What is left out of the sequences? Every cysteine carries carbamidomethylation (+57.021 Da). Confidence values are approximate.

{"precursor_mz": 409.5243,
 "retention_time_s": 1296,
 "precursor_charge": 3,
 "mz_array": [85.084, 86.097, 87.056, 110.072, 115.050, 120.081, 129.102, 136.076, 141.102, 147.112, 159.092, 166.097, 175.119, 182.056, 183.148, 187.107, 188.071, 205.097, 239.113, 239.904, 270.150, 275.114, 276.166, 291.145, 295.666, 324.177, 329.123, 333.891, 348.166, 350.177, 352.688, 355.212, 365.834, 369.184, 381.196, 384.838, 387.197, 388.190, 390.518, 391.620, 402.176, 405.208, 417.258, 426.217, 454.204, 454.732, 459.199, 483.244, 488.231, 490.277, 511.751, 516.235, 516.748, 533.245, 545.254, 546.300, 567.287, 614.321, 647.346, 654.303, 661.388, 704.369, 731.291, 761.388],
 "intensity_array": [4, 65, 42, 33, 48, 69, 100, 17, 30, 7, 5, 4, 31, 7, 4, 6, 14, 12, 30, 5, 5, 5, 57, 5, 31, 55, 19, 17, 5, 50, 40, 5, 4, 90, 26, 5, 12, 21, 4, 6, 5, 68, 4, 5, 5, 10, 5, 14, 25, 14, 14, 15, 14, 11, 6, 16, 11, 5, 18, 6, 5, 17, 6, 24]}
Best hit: M(ox)GGGFGGK(gg)ETR
Match probability: 0.99
Modifications: oxidation on M1 and a diglycine remnant of ubiquitin on K8
Molecular formula: C49H79N17O18S
Precursor mass error: +0.1 ppm
Backbone bonds with an ion: 9 of 10
Protein: Xanthine dehydrogenase/oxidase (Xdh, Q00519)
Location: 797-807
Taxon: Mus musculus
Precursor neutral mass: 1225.551 Da
Residues whose order the peaks leave open: M1-G2
Ion assignments: 120.08: Imm-F, 175.12: y1, 276.17: y2, 324.18: y4^2+, 352.69: y5^2+, 381.20: y6^2+, 387.20: y3-H2O, 388.19: parent-CH4SO^3+, 402.18: b5-CH4SO, 405.21: y3, 454.73: y7^2+, 459.20: b6-CH4SO, 483.24: y8^2+, 511.75: y9^2+, 647.35: y4, 704.37: y5, 761.39: y6

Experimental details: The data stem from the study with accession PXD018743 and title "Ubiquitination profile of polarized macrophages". Organism(s): Mus musculus. Experimental condition: material: macrophages; treatment: interleukin-4; extract: K-ε-GG ubiquitin remnant peptide enrichment. Digest: trypsin. The spectra come from Q Exactive, and fragmentation was by HCD.